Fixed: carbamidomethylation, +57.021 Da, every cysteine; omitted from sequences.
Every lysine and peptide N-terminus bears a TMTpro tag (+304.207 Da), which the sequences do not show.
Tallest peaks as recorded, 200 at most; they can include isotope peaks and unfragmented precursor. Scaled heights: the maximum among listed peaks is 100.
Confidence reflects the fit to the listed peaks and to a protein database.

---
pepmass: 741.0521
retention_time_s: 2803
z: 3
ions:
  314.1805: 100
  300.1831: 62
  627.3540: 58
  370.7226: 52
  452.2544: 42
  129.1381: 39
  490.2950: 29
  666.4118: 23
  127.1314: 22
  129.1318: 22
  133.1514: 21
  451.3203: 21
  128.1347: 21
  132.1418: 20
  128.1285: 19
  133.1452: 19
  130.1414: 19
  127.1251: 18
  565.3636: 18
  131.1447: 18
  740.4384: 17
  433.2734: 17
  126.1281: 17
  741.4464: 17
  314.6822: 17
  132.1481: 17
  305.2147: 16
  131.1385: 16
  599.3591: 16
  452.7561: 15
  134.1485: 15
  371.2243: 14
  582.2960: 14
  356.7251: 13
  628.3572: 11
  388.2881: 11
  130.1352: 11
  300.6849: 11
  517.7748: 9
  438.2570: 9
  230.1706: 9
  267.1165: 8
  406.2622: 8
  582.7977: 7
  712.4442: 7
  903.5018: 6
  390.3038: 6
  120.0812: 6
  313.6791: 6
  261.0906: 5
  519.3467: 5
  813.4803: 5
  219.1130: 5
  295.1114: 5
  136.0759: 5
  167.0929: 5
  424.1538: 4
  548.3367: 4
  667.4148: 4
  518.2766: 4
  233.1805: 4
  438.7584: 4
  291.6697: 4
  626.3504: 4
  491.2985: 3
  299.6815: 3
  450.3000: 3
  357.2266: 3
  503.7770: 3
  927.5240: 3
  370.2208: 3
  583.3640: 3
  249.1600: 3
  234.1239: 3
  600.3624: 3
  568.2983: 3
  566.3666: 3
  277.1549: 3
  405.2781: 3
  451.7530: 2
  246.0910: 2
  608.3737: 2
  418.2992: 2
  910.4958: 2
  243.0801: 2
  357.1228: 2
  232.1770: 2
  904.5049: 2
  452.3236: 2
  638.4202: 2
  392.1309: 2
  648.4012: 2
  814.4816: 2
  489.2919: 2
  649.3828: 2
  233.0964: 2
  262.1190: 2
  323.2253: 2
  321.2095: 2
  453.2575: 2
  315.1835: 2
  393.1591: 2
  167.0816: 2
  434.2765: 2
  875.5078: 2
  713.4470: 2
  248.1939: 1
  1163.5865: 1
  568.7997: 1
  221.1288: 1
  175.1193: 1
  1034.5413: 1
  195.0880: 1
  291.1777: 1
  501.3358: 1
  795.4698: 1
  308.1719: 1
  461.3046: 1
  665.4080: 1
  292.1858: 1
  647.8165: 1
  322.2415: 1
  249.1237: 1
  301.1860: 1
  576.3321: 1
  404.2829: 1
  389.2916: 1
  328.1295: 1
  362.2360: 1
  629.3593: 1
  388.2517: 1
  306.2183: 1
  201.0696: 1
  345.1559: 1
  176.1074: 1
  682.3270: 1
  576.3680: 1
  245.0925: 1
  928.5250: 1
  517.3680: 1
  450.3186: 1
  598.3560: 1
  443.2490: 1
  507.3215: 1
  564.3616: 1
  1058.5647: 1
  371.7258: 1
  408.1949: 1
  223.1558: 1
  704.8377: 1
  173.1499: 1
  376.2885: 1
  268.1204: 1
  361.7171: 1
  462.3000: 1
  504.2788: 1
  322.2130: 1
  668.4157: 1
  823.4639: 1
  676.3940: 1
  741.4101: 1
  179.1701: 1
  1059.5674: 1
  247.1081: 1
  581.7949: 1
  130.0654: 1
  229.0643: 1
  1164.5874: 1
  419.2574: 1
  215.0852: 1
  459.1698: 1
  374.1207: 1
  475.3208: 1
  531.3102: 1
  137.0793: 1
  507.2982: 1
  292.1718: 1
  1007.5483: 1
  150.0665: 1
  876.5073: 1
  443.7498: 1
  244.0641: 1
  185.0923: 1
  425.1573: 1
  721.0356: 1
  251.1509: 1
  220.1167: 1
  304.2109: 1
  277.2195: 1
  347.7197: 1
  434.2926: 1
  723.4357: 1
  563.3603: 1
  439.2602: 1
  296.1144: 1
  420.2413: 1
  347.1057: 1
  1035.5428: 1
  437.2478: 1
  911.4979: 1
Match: QGHIYMEMNFTNK, 0.99
Theoretical neutral mass: 2220.1317 Da
Matched intensity: 76%
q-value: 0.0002
Residues the ladder does not order: none
Assigned peaks:
120.0812,imm. F
126.1281,reporter ion
127.1251,reporter ion
127.1314,reporter ion
128.1285,reporter ion
128.1347,reporter ion
129.1318,reporter ion
129.1381,reporter ion
130.1352,reporter ion
130.1414,reporter ion
131.1385,reporter ion
131.1447,reporter ion
132.1418,reporter ion
132.1481,reporter ion
133.1452,reporter ion
133.1514,reporter ion
134.1485,reporter ion
136.0759,imm. Y
137.0793,imm. Y iso1
167.0929,internal GH-CO
195.0880,internal GH
221.1288,internal FT-CO
223.1558,internal HI-CO
233.0964,internal ME-CO
234.1239,internal NF-CO
243.0801,internal ME-H2O
246.0910,internal MN
249.1237,internal FT
249.1600,internal IY-CO
251.1509,internal HI
261.0906,internal ME
262.1190,internal NF
267.1165,internal YM-CO
268.1204,internal YM-CO iso1
277.1549,internal IY
295.1114,internal YM
296.1144,internal YM iso1
305.2147,whole tag
306.2183,whole tag iso1
308.1719,internal GHI
314.1805,b3²⁺
314.6822,b3²⁺ iso1
315.1835,b3²⁺ iso2
361.7171,b4-H2O²⁺
370.7226,b4²⁺
371.2243,b4²⁺ iso1
371.7258,b4²⁺ iso2
374.1207,internal MEM-H2O
392.1309,internal MEM
393.1591,internal MNF
405.2781,a1
408.1949,internal IYM
424.1538,internal YME
425.1573,internal YME iso1
433.2734,b1
434.2765,b1 iso1
434.2926,y1-NH3
443.2490,b5-H2O²⁺
443.7498,b5-H2O²⁺ iso1
451.3203,y1
452.2544,b5²⁺
452.3236,y1 iso1
452.7561,b5²⁺ iso1
453.2575,b5²⁺ iso2
462.3000,a2
490.2950,b2
491.2985,b2 iso1
517.7748,b6²⁺
518.2766,b6²⁺ iso1
548.3367,y2-NH3
565.3636,y2
566.3666,y2 iso1
582.2960,b7²⁺
582.7977,b7²⁺ iso1
599.3591,a3
600.3624,a3 iso1
627.3540,b3
628.3572,b3 iso1
629.3593,b3 iso2
647.8165,b8²⁺
648.4012,y3-H2O
649.3828,y3-NH3
666.4118,y3
667.4148,y3 iso1
668.4157,y3 iso2
704.8377,b9²⁺
795.4698,y4-H2O
813.4803,y4
814.4816,y4 iso1
875.5078,a5
876.5073,a5 iso1
903.5018,b5
904.5049,b5 iso1
910.4958,y5-NH3
911.4979,y5-NH3 iso1
927.5240,y5
928.5250,y5 iso1
1034.5413,b6
1035.5428,b6 iso1
1058.5647,y6
1059.5674,y6 iso1
1163.5865,b7
1164.5874,b7 iso1

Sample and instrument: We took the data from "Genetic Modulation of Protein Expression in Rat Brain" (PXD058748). The sample analysed here came from Rattus norvegicus. Recorded for this sample: material: whole brain. Protein digestion was performed with trypsin. Spectra were recorded on Orbitrap Fusion using HCD fragmentation.